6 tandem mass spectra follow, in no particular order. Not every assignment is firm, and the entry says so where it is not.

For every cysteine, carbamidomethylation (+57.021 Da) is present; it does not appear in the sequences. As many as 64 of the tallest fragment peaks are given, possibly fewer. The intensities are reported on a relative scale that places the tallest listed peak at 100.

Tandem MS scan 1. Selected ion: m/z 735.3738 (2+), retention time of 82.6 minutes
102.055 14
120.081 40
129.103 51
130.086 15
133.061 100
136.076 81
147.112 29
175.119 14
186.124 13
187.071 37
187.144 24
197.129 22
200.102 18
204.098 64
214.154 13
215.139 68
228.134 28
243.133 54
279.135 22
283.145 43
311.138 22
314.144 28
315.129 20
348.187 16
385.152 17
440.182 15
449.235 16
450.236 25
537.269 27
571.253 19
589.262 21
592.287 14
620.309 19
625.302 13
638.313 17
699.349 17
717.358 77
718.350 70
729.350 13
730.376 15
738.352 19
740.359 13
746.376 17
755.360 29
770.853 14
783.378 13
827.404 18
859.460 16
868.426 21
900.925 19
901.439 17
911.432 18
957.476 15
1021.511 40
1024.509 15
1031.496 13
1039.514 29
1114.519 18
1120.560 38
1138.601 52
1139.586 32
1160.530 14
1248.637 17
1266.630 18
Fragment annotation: 133.061 is y1 +N | 204.098 is y2 +A | 740.359 is y7 | 1114.519 is y10 +NM[Oxidation]L | 243.133 is b2 +EL | 730.376 is b6 | 1039.514 is b9 +HTA | 1138.601 is b10 +V | 1266.630 is b11 +Q | 187.071 is y2-17 | 314.144 is y3-18 | 315.129 is y3-17 | 1021.511 is b9-18 | 1120.560 is b10-18 | 1248.637 is b11-18 | 625.302 is b11-17^2+ | 102.055 is a1 | 215.139 is a2
Ranking:
#1 ELLNM[Oxidation]LHTAVQAN [99%]

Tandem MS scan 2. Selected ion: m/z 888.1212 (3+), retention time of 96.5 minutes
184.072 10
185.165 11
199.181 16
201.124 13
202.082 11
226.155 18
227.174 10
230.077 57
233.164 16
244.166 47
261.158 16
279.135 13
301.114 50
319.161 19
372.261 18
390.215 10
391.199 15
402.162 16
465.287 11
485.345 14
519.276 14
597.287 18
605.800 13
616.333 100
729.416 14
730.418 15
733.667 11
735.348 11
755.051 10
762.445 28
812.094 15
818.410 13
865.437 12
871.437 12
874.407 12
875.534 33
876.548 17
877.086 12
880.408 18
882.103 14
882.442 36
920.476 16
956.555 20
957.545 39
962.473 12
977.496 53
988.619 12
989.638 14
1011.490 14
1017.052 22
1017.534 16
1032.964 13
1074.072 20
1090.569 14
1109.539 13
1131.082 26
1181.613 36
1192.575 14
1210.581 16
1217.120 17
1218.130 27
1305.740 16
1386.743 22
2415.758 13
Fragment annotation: 244.166 is y2 +PK | 372.261 is y3 +K | 485.345 is y4 +L | 762.445 is y6 +NY | 875.534 is y7 +L | 988.619 is y8 +L | 1305.740 is y11 +STE | 1017.052 is y17^2+ | 1074.072 is y18^2+ +N | 1131.082 is y19^2+ +N | 1181.613 is y20^2+ +T | 230.077 is b2 +ND | 301.114 is b3 +A | 402.162 is b4 +T | 226.155 is y2-18 | 202.082 is a2 | 882.442 is prec-17^3+ | 391.199 is internal LNY
Ranking:
#1 NDATNNQELDKNSTELLNYLKPK [99%]

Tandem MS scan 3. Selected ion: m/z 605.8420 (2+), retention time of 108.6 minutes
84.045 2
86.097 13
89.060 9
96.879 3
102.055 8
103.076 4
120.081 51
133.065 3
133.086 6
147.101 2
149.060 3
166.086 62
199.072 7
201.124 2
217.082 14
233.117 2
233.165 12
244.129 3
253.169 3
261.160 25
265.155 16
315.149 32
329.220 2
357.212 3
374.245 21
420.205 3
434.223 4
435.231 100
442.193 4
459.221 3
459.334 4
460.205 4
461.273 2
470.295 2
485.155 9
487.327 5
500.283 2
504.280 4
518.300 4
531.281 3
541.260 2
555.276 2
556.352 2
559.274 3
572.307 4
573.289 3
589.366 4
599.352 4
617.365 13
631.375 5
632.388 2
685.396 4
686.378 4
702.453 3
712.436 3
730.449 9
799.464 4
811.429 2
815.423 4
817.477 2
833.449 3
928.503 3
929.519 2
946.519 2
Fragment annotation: 166.086 is y1 +F | 265.155 is y2 +V | 261.160 is b2 +IF | 374.245 is b3 +L | 487.327 is b4 +I | 631.375 is b6 +SG | 730.449 is b7 +V | 817.477 is b8 +S | 946.519 is b9 +E | 556.352 is b5-18 | 712.436 is b7-18 | 799.464 is b8-18 | 928.503 is b9-18 | 233.165 is a2 | 459.334 is a4 | 702.453 is a7 | 199.072 is internal SE-18 | 201.124 is internal IS | 217.082 is internal SE | 244.129 is internal SGV | 357.212 is internal ISGV | 461.273 is internal FLIS | 84.045 is immonium E-18 | 86.097 is immonium L/I | 102.055 is immonium E | 120.081 is immonium F
Ranking:
#1 IFLISGVSEVF [99%]

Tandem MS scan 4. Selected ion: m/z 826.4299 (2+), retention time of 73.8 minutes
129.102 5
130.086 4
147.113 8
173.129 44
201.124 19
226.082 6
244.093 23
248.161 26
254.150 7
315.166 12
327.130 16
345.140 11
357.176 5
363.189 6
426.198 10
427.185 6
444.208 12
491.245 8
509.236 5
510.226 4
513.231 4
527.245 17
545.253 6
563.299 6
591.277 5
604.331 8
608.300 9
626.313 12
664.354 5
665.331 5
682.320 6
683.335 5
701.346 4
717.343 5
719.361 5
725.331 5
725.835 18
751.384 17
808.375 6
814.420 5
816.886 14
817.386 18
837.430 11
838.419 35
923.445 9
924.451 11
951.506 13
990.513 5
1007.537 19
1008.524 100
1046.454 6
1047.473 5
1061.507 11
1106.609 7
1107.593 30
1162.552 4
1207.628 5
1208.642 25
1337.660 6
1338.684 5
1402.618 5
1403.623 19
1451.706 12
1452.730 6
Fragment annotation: 147.113 is y1 +K | 563.299 is y5 | 664.354 is y6 +T | 751.384 is y7 +S | 838.419 is y8 +S | 951.506 is y9 +L | 1008.524 is y10 +G | 1107.593 is y11 +V | 1208.642 is y12 +T | 1337.660 is y13 +E | 1451.706 is y14 +N | 201.124 is b2 +SI | 315.166 is b3 +N | 444.208 is b4 +E | 545.253 is b5 +T | 701.346 is b7 +VG | 814.420 is b8 +L | 129.102 is y1-18 | 130.086 is y1-17 | 990.513 is y10-18 | 426.198 is b4-18 | 427.185 is b4-17 | 527.245 is b5-18 | 626.313 is b6-18 | 683.335 is b7-18 | 173.129 is a2 | 226.082 is internal NE-18 | 244.093 is internal NE | 327.130 is internal NET-18 | 345.140 is internal NET | 357.176 is internal INE
Ranking:
#1 SINETVGLSSTTN[Deamidated]TVK [80%]

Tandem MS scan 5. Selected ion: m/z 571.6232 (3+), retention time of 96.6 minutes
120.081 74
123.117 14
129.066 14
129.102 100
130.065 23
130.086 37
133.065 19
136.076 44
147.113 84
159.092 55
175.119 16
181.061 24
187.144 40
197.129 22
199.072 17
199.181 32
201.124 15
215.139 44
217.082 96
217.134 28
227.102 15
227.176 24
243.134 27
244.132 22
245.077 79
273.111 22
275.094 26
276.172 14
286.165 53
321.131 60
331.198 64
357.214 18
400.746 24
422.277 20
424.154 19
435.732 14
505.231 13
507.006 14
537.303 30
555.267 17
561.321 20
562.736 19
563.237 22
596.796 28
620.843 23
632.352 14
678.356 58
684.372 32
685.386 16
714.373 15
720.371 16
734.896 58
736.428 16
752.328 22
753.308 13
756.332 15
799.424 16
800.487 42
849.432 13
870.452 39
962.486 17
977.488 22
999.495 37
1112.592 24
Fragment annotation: 147.113 is y1 +K | 422.277 is y3 +FK | 537.303 is y4 +D | 684.372 is y5 +F | 870.452 is y6 +W | 435.732 is y6^2+ | 999.495 is y7 +E | 1112.592 is y8 +I | 620.843 is y9^2+ +K | 678.356 is y10^2+ +D | 734.896 is y11^2+ +I | 799.424 is y12^2+ +E | 245.077 is b2 +N[Deamidated]E | 714.373 is b6 | 129.102 is y1-18 | 130.086 is y1-17 | 217.082 is a2 | 215.139 is internal EI-28 | 243.134 is internal EI | 244.132 is internal DK | 276.172 is internal FK | 357.214 is internal IDK | 120.081 is immonium F | 159.092 is immonium W
Ranking:
#1 N[Deamidated]EIDKIEWFDFKK [98%]

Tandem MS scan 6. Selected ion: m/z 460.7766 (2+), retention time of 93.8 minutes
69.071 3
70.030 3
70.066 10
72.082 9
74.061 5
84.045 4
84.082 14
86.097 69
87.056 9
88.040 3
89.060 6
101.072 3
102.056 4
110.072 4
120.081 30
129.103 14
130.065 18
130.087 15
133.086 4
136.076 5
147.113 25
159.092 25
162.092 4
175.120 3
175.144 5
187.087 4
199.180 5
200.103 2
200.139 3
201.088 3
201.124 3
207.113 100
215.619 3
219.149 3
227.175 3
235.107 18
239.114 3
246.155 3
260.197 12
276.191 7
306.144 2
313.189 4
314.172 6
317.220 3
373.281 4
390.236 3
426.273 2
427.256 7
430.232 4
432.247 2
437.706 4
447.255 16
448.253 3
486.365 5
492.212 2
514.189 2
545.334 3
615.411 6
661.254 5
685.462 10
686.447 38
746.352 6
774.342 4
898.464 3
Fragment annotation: 147.113 is y1 +K | 260.197 is y2 +I | 373.281 is y3 +I | 486.365 is y4 +L | 615.411 is y5 +Q[Deamidated] | 686.447 is y6 +A | 235.107 is b2 +SF | 306.144 is b3 +A | 129.103 is y1-18 | 130.087 is y1-17 | 207.113 is a2 | 199.180 is internal LI-28 | 201.088 is internal AQ[Deamidated] | 227.175 is internal LI | 314.172 is internal AQ[Deamidated]L | 427.256 is internal AQ[Deamidated]LI | 84.082 is immonium K-17 | 86.097 is immonium L/I | 120.081 is immonium F
Ranking:
#1 SFAQ[Deamidated]LIIK [99%]

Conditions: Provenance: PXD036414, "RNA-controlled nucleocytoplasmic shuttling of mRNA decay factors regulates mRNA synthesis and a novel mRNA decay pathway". The biological material was derived from Saccharomyces cerevisiae. The protease used was trypsin. Spectra from Q Exactive, fragmentation method HCD.